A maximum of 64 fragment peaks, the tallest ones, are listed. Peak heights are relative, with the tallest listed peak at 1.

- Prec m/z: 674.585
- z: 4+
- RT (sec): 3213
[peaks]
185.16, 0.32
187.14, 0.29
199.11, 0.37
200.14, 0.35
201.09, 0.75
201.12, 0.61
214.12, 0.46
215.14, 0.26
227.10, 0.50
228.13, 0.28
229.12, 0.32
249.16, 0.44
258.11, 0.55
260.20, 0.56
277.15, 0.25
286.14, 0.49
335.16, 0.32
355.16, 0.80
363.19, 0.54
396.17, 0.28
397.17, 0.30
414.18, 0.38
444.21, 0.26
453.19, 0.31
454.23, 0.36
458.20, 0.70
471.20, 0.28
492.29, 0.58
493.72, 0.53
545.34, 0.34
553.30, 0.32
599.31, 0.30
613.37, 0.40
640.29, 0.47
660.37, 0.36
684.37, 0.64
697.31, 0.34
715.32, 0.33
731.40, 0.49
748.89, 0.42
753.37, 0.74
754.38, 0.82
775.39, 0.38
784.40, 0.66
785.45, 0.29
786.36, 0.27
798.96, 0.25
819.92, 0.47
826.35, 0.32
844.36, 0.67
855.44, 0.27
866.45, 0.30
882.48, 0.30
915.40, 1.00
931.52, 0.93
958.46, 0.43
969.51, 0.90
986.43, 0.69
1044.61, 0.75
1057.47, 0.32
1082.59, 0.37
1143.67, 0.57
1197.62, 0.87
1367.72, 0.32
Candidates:
- EFHGPFEAAAAAEGIDISKFDTMLK (99%)
Modifications: none
Calculated monoisotopic mass: 2694.3000 Da
Intensity explained: 58%
Bond coverage: 17 of 24
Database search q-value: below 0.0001
Measured neutral mass: 2694.311 Da
Annotated peaks:
y2 260.20
y4 492.29
y6 754.38
y7 882.48
y8 969.51
y9 1082.59
y10 1197.62
y10^2+ 599.31
y12 1367.72
y12^2+ 684.37
y13^2+ 748.89
y14^2+ 784.40
y15^2+ 819.92
y16^2+ 855.44
b3 414.18
b4 471.20
b6 715.32
b7 844.36
b8 915.40
b8^2+ 458.20
b9 986.43
b9^2+ 493.72
b10 1057.47
y14-H2O^2+ 775.39
b3-H2O 396.17
b4-H2O 453.19
b6-H2O 697.31
b7-H2O 826.35
internal EA 201.09
internal IS 201.12
internal AAA 214.12
internal ID 229.12
internal AEG 258.11
internal GID 286.14
Likely also present: M(ox)INHQILETPEQVVISLADELKR/4 at m/z 673.87, with y4 545.34, b5 640.29, y5 660.37, y6 731.40, b6 753.37, b7 866.45, y8 931.52, y9 1044.61, y10 1143.67

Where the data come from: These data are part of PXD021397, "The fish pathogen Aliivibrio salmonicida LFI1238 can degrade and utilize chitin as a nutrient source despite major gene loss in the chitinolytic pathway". The analysed material came from Aliivibrio salmonicida LFI1238. The sample: strain: LFI1238; medium: minimal medium with 1% beta-chitin as sole carbon source; time: mid-exponential phase. Digestion was done with trypsin. Acquisition: HCD on Q Exactive.